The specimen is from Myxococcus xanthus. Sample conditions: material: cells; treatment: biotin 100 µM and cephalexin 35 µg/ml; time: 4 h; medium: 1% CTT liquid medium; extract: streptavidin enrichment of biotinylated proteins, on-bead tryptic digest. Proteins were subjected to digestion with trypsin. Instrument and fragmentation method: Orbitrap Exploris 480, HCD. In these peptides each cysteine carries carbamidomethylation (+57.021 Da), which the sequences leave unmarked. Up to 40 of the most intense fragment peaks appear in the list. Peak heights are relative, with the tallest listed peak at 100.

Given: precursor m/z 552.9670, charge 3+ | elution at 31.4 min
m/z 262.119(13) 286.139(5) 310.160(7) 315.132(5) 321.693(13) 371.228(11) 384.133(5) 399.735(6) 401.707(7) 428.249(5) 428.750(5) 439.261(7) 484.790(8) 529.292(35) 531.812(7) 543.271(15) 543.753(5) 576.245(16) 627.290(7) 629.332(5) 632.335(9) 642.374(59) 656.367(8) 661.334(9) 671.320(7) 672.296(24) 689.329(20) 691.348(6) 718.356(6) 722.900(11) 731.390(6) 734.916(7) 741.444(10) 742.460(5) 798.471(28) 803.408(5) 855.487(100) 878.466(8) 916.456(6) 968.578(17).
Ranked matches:
* FNAGEGIIGGVLK[+226.0776]R, high
Matched intensity: 74% | Bonds covered: 8 of 13 | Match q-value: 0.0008
Fragment assignments: 529.292 = y_2; 642.374 = y_3; 321.693 = y_3++; 741.444 = y_4; 371.228 = y_4++; 798.471 = y_5; 399.735 = y_5++; 855.487 = y_6; 428.249 = y_6++; 968.578 = y_7; 484.790 = y_7++; 262.119 = b_2; 576.245 = b_6; 689.329 = b_7; 916.456 = b_10; 671.320 = b_7-H2O; 672.296 = b_7-NH3; 661.334 = a_7; 315.132 = int. AGEG; 428.750 = y_6++ iso1